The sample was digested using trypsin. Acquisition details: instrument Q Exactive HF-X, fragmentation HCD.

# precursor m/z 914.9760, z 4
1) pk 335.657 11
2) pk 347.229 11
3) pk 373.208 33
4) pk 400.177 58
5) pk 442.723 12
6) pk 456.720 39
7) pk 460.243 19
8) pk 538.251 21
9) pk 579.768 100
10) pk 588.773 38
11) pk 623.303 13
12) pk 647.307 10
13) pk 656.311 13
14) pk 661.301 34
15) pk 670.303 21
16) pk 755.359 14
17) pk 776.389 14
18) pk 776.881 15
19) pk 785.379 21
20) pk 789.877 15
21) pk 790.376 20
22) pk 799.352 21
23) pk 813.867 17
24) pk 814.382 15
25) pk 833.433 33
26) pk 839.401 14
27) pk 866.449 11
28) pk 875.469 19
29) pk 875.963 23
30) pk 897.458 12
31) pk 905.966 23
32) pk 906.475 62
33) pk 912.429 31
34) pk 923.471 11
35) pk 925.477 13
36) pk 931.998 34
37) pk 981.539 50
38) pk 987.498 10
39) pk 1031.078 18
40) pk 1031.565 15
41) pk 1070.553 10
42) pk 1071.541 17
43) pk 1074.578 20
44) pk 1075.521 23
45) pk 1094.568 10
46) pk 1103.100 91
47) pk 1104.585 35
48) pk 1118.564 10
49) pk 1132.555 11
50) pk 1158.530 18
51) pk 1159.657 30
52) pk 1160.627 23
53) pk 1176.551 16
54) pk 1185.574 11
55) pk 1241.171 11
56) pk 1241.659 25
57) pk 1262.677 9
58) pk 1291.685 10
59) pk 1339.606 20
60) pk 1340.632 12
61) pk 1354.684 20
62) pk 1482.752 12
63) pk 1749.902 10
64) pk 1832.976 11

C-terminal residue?
Lysine [K].

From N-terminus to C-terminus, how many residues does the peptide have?
A total of 31 residues.

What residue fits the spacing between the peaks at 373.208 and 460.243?
gap=87.035; residue=serine (S); residue mass=87.032

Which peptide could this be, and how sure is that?
RFDHNEIYTYIGSVVISVNPYRSLPIYSPEK (secure)

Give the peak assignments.
335.657  b(5)(2+)
373.208  y(3)
400.177  b(6)(2+)
456.720  b(7)(2+)
460.243  y(4)
538.251  b(8)(2+)
579.768  b(9)-H2O(2+)
588.773  b(9)(2+)
623.303  y(5)
661.301  b(10)-H2O(2+)
670.303  b(5)
755.359  b(12)(2+)
789.877  b(13)-H2O(2+)
790.376  b(13)-NH3(2+)
799.352  b(6)
833.433  y(7)
839.401  b(14)-H2O(2+)
866.449  y(15)-H2O(2+)
875.469  y(15)(2+)
875.963  y(15)(2+) M+1
912.429  b(7)
931.998  y(16)(2+)
981.539  y(17)(2+)
1031.078  y(18)(2+)
1074.578  y(19)(2+)
1094.568  y(20)-NH3(2+)
1103.100  y(20)(2+)
1118.564  y(29)(3+)
1158.530  b(9)-H2O
1159.657  y(21)(2+)
1176.551  b(9)
1241.171  y(22)(2+)
1291.685  y(23)(2+)
1339.606  b(10)
1749.902  y(15)

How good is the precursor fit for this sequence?
Calculated m/z: 914.9741; error: +2.0 ppm.

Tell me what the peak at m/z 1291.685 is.
The peak at m/z 1291.685 is y(23)(2+): the last 23 residues (TYIGSVVISVNPYRSLPIYSPEK), charge 2+.

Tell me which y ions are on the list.
y3, y4, y5, y7, y15, y16, y17, y18, y19, y20, y21, y22, y23 and y29.

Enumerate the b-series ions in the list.
b5, b6, b7, b8, b9, b10 and b12.